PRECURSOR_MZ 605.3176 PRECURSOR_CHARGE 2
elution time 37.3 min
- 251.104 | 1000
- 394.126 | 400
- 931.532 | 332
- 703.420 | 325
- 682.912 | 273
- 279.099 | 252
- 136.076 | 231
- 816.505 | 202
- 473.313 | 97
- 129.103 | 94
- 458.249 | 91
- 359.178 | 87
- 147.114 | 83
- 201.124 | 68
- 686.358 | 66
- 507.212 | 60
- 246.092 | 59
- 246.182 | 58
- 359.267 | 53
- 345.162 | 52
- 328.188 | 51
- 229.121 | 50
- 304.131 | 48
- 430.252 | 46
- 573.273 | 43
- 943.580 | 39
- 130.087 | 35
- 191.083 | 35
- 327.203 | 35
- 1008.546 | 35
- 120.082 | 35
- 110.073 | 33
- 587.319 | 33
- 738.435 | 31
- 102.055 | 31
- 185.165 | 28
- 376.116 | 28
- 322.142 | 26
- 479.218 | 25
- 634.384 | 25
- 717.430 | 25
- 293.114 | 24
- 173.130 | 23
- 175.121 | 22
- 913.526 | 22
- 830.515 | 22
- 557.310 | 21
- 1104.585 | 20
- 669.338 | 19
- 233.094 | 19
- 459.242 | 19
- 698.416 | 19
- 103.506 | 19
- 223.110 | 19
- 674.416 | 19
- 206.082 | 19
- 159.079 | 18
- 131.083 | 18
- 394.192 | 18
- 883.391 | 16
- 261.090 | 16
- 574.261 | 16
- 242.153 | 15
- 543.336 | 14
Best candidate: DYDLVMNIVK
Confidence in the match: 99%
Elemental formula: C54H88N12O17S
Monoisotopic mass: 1208.6111 Da
Precursor error: +7.9 ppm
Backbone bonds with an ion: 7 of 9
Source protein: 4Fe-4S dicluster domain-containing protein (SAMN02745219_02793, A0A1M6K6D8)
Measured neutral mass: 1208.621 Da
Fragment assignments: y1-H2O (129.103); y1-NH3 (130.087); Imm-Y (136.076); y1 (147.114); internal-DL-CO (201.124); internal-DL (229.121); internal-MN (246.092); y2 (246.182); a2 (251.104); b2-H2O (261.090); b2 (279.099); internal-NIV (327.203); internal-DLV (328.188); internal-VMN (345.162); internal-MNI (359.178); y3 (359.267); b3-H2O (376.116); b3 (394.126); internal-LVMN (458.249); y4 (473.313); a4 (479.218); b4 (507.212); y6 (703.420); y7 (816.505); y8-H2O (913.526); y8 (931.532)

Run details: The sample was prepared from Desulfofundulus sp. TPOSR. Recorded for this sample: strain: TPOSR (DSM 110707); genome: GCF_011393055.1; material: cells; treatment: lactate (20 mM) as electron donor; time: mid-exponential phase. For digestion, trypsin was used. Mass spectrometer: Orbitrap Exploris 480. Fragmentation method: HCD.